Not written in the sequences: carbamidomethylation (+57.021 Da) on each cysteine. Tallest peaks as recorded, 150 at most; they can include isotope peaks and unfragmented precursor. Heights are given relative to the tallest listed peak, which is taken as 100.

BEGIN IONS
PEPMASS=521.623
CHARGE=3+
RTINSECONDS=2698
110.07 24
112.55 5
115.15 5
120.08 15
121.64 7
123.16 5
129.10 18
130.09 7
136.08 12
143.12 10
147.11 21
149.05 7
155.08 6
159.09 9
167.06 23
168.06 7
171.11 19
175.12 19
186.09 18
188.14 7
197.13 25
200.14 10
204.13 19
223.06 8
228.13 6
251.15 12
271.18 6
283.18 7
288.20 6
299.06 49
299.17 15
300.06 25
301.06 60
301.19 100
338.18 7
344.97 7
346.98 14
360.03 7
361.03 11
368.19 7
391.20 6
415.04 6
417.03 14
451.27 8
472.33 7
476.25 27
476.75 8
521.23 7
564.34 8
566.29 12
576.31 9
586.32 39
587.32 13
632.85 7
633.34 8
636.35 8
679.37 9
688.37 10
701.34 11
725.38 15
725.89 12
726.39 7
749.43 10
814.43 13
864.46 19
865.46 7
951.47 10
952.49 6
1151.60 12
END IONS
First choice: LGQISLHIDPSTPGK
Probability correct: 0.99
Molecular formula: C69H115N19O22; Calculated mass: 1561.8464 Da; Explained intensity: 50%; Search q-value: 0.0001; From protein: fumarate reductase (NADH) (ASPBRDRAFT_43079, A0A1L9UJ02); Location: 348-362; Organism: Aspergillus brasiliensis; Observed mass: 1561.847 Da
Fragment ions: 110.07 = immonium H; 129.10 = y1-18; 130.09 = y1-17; 143.12 = a2; 147.11 = y1; 155.08 = PG internal; 171.11 = b2; 186.09 = GQ internal; 204.13 = y2; 251.15 = LH internal; 271.18 = a3; 283.18 = y3-18; 299.17 = b3; 301.19 = y3; 338.18 = SLH internal; 451.27 = ISLH internal; 476.25 = y9^2; 476.75 = y9^2 isotope; 576.31 = y11^2; 586.32 = y6; 587.32 = y6 isotope; 632.85 = y12^2; 701.34 = y7; 725.38 = y14^2; 725.89 = y14^2 isotope; 726.39 = y14^2 2nd isotope; 749.43 = b7; 814.43 = y8; 951.47 = y9; 1151.60 = y11

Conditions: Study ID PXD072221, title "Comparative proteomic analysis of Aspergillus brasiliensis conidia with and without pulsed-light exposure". Source species: Aspergillus brasiliensis CBS 101740. Digestion: trypsin. Instrument = Q Exactive HF.